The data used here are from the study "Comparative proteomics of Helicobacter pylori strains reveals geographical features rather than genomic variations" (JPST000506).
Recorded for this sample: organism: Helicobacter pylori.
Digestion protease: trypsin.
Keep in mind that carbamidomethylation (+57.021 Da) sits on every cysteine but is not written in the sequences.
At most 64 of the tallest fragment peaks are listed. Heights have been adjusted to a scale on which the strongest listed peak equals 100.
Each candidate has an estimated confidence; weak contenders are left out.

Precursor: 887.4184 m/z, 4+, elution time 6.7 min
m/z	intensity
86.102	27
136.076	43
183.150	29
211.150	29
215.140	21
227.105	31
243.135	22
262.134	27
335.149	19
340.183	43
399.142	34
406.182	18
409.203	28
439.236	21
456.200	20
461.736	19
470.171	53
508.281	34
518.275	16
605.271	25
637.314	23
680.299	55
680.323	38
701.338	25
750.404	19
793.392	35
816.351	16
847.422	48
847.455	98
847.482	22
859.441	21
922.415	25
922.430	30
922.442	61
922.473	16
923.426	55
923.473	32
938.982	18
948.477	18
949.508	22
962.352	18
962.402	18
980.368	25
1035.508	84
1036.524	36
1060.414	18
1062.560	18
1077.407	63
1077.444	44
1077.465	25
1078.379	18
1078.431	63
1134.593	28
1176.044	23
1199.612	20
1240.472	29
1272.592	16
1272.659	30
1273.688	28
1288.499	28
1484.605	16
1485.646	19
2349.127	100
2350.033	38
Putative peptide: M(+15.99)HNAPILELYPEMDGRFEDPNLTPLEVFDK
ID confidence: 0.90
Theoretical neutral mass: 3545.6847 Da | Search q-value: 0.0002 | Neutral mass: 3545.644 Da | Residues the ladder does not order: M1-N3, A4-I6, P11-D14, G15-D19, P20-T23, F28-K30
Explained peaks:
409.20 y3+
508.28 y4+
637.31 y5+
750.40 y6+
847.46 y7+
1272.66 y11+
938.98 y16++
2349.13 y20+
399.14 b3+
680.32 b6+
793.39 b7+
922.44 b8+
518.28 b9++
406.18 b4-CH4SO+
1134.59 b10-CH4SO+
136.08 imm. Y